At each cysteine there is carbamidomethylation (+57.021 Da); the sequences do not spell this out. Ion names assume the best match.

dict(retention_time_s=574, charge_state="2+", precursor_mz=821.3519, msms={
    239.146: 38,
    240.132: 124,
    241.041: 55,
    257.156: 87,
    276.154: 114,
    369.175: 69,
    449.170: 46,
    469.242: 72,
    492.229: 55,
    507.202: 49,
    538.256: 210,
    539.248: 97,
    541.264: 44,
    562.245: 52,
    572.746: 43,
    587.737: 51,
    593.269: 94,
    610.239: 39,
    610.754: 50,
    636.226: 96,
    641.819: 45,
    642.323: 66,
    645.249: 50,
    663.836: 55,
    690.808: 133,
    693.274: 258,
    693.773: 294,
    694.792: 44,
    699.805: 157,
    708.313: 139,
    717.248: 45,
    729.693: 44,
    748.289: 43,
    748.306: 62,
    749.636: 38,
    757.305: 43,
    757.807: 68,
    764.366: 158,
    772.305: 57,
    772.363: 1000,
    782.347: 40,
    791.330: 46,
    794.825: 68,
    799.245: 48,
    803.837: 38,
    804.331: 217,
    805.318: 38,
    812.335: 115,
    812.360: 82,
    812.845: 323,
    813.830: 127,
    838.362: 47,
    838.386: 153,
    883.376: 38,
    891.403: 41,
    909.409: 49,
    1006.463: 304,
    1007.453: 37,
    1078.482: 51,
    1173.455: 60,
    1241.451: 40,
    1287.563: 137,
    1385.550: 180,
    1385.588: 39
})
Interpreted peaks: y2 +EK at 276.154 | y4 +SE at 492.229 | y5 +T at 593.269 | y8 +GST at 838.386 | y9 +A at 909.409 | y10 +P at 1006.463 | y11 +S[Phospho] at 1173.455 | y13 +PD at 1385.550 | y13 2+ at 693.274 | y14 2+ +Q at 757.305 | b2 +KQ at 257.156 | b4 +PD at 469.242 | b5 +S[Phospho] at 636.226 | b7 +PA at 804.331 | b14 2+ at 748.306 | y9-H2O at 891.403 | y13-H3PO4 at 1287.563 | y14-H3PO4 2+ at 708.313 | b2-H2O at 239.146 | b2-NH3 at 240.132 | b5-H3PO4 at 538.256 | b12-NH3 2+ at 610.754 | p-H3PO4 2+ at 772.363 | p-H2O 2+ at 812.360 | p-NH3 2+ at 812.845 | y13 2+ isotope at 693.773 | y14 2+ isotope at 757.807
Peptide: KQPDS[Phospho]PAGSTTSEEK
Match confidence: secure
Other possibilities: none found
PTMs: phosphorylation on S5
Calculated monoisotopic mass: 1640.6931 Da
Share of listed intensity explained: 66%
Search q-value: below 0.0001
Protein: Teashirt homolog 1 (TSHZ1, Q6ZSZ6)
Taxon: Homo sapiens
Neutral mass: 1640.689 Da
Order not shown by the fragments: P3-D4, G8-T10, S12-E13

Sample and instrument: This sample is of Homo sapiens origin. Cleavage enzyme: trypsin. The experiment used autoflex as its mass spectrometer.